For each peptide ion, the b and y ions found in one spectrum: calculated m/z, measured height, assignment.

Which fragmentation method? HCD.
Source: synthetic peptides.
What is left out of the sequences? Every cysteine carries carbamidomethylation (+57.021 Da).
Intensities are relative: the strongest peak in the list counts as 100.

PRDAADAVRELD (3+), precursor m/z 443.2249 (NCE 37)
134.045[48%] [y1]
185.098[30%] [b3++]
220.616[28%] [b4++]
247.129[3%] [y2]
254.161[20%] [b2]
256.135[10%] [b5++]
313.648[25%] [b6++]
349.167[3%] [b7++]
369.188[50%] [b3]
440.225[77%] [b4]
476.752[56%] [b9++]
511.262[47%] [b5]
532.273[70%] [y4]
541.273[40%] [b10++]
597.815[4%] [b11++]
615.807[1%] [y11++]
626.289[100%] [b6]
631.341[58%] [y5]
697.326[23%] [b7]
702.378[42%] [y6]
796.395[6%] [b8]
817.405[24%] [y7]
888.442[2%] [y8]

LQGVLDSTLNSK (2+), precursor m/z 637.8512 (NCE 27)
147.113[2%] [y1]
234.145[6%] [y2]
242.150[93%] [b2]
299.171[36%] [b3]
348.188[12%] [y3]
398.240[22%] [b4]
439.235[2%] [y8++]
461.272[6%] [y4]
511.324[3%] [b5]
562.320[5%] [y5]
581.309[15%] [y11++]
626.351[2%] [b6]
649.352[17%] [y6]
764.378[30%] [y7]
877.463[55%] [y8]
976.531[8%] [y9]
1033.552[100%] [y10]
1161.611[2%] [y11]

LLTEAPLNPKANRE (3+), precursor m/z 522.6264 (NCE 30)
148.060[1%] [y1]
227.175[24%] [b2]
328.223[3%] [b3]
357.698[6%] [y6++]
414.720[6%] [y7++]
418.204[3%] [y3]
489.242[7%] [y4]
519.788[63%] [y9++]
555.307[57%] [y10++]
617.337[3%] [y5]
619.828[20%] [y11++]
670.352[100%] [y12++]
714.389[24%] [y6]
726.894[11%] [y13++]
828.432[8%] [y7]
941.516[3%] [y8]
1038.569[12%] [y9]
1109.606[3%] [y10]

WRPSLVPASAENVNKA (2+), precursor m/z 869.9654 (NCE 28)
218.150[27%] [y2]
332.193[34%] [y3]
343.188[29%] [b2]
431.261[7%] [y4]
497.777[3%] [b9++]
533.296[4%] [b10++]
545.304[15%] [y5]
597.817[12%] [b11++]
640.357[9%] [b5]
654.838[22%] [b12++]
674.347[4%] [y6]
704.373[24%] [b13++]
739.425[100%] [b6]
745.384[3%] [y7]
761.394[10%] [b14++]
825.442[27%] [b15++]
832.416[5%] [y8]
836.478[3%] [b7]
907.515[12%] [b8]
994.547[7%] [b9]
1000.506[41%] [y10]
1065.584[13%] [b10]
1099.574[5%] [y11]
1194.627[26%] [b11]
1212.658[3%] [y12]
1308.670[22%] [b12]
1396.743[18%] [y14]
1407.738[30%] [b13]
1521.781[20%] [b14]

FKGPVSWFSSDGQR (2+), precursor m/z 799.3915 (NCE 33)
175.119[16%] [y1]
276.171[35%] [b2]
333.192[12%] [b3]
360.199[77%] [y3]
475.226[4%] [y4]
529.313[6%] [b5]
562.258[10%] [y5]
616.345[4%] [b6]
633.299[9%] [y11++]
649.290[34%] [y6]
661.810[8%] [y12++]
725.857[34%] [y13++]
796.358[59%] [y7]
802.425[5%] [b7]
949.493[1%] [b8]
982.438[45%] [y8]
1069.470[76%] [y9]
1168.538[13%] [y10]
1238.584[3%] [b11]
1265.591[30%] [y11]
1322.612[100%] [y12]

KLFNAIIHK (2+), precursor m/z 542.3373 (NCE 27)
147.113[27%] [y1]
242.186[17%] [b2]
284.172[38%] [y2]
389.255[9%] [b3]
397.256[14%] [y3]
421.748[2%] [y7++]
469.285[25%] [b8++]
478.290[37%] [y8++]
510.340[8%] [y4]
574.335[4%] [b5]
581.377[9%] [y5]
687.419[17%] [b6]
800.503[44%] [b7]
842.488[100%] [y7]
937.562[37%] [b8]
955.572[78%] [y8]

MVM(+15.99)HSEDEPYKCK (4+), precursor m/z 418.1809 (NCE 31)
147.113[12%] [y1]
231.116[6%] [b2]
307.143[49%] [y2]
348.181[100%] [y5++]
385.838[3%] [y9+++]
412.702[11%] [y6++]
423.660[7%] [b7++]
431.524[29%] [y10+++]
435.238[31%] [y3]
470.216[9%] [y7++]
480.536[42%] [y11+++]
513.559[33%] [y12+++]
534.737[7%] [y8++]
578.253[43%] [y9++]
598.302[34%] [y4]
646.782[62%] [y10++]
695.354[54%] [y5]
720.300[7%] [y11++]
824.397[5%] [y6]
846.312[8%] [b7]
939.424[6%] [y7]
1068.467[4%] [y8]
1155.499[6%] [y9]

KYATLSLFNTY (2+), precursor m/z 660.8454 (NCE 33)
182.081[100%] [y1]
283.129[81%] [y2]
292.166[9%] [b2]
363.203[13%] [b3]
397.172[5%] [y3]
464.250[10%] [b4]
570.308[13%] [b10++]
577.334[27%] [b5]
664.366[26%] [b6]
777.451[86%] [b7]
924.519[54%] [b8]
1038.562[45%] [b9]
1139.609[6%] [b10]

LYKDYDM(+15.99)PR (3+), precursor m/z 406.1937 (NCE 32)
175.119[53%] [y1]
272.172[74%] [y2]
277.155[3%] [b2]
419.207[36%] [y3]
470.713[55%] [y7++]
534.234[45%] [y4]
552.245[14%] [y8++]
697.297[38%] [y5]
798.367[3%] [b6]
812.324[100%] [y6]
940.419[5%] [y7]

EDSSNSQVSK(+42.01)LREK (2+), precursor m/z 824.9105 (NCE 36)
147.113[2%] [y1]
245.077[11%] [b2]
276.155[2%] [y2]
332.109[7%] [b3]
432.257[20%] [y3]
545.341[20%] [y4]
558.822[3%] [y9++]
620.216[2%] [b6]
702.876[7%] [y12++]
715.446[21%] [y5]
802.478[100%] [y6]
901.547[64%] [y7]
1029.605[29%] [y8]
1116.637[39%] [y9]
1230.680[19%] [y10]
1317.712[7%] [y11]
1404.744[3%] [y12]